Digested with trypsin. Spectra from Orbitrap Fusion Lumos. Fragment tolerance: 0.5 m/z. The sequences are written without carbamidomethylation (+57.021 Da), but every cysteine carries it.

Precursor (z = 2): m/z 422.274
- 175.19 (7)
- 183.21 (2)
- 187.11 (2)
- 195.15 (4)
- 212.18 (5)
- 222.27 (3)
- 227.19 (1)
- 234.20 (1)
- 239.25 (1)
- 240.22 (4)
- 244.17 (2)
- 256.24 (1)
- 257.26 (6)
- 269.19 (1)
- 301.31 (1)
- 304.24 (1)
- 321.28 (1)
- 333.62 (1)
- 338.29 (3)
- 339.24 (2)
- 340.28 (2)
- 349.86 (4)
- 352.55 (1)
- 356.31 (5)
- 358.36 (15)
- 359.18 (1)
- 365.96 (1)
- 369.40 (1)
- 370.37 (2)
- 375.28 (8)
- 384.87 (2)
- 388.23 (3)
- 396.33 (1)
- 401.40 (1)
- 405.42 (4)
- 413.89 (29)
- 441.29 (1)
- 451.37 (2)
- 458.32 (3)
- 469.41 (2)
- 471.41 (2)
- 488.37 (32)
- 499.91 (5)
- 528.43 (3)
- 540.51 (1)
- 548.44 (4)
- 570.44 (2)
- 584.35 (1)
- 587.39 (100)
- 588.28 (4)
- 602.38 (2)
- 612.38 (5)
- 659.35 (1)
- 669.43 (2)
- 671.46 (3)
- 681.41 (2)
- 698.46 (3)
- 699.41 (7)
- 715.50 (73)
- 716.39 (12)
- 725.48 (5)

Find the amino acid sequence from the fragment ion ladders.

A neutral mass of 842.533 Da follows from the precursor at m/z 422.274 with charge 2+.

y-ion series, C-terminus onward, starting at 19.018 (water plus a proton):
y1 175.19: +156.17 = R
y3 375.28: +200.09 = possibly A + E, or L/I + S, or T + V (order not shown)
y4 488.37: +113.09 = L/I
y5 587.39: +99.02 = V
y6 715.50: +128.11 = K/Q
End of the y ladder to MH+: 128.04 = K/Q

The b-ion series, read from the N-terminus, with a start of 1.007 (one proton):
b2 257.26: +256.25 = perhaps K/Q + K/Q
b3 356.31: +99.05 = V

From these steps alone: (K/Q)(K/Q)VL<gap 200.09>R. Each L may be isoleucine.

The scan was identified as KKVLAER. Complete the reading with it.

200.09 Da is AE, whose residues add up to 200.080.
The whole peptide comes to 842.534 Da, against 842.533 measured.

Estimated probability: 0.99
What each peak is:
y1: 175.19
b2-NH3: 240.22
b2: 257.26
b3-H2O: 338.29
b3: 356.31
y6²⁺: 358.36
y3: 375.28
y4: 488.37
y5-NH3: 570.44
y5: 587.39
y5 13C: 588.28
y6-NH3: 698.46
y6: 715.50
y6 13C: 716.39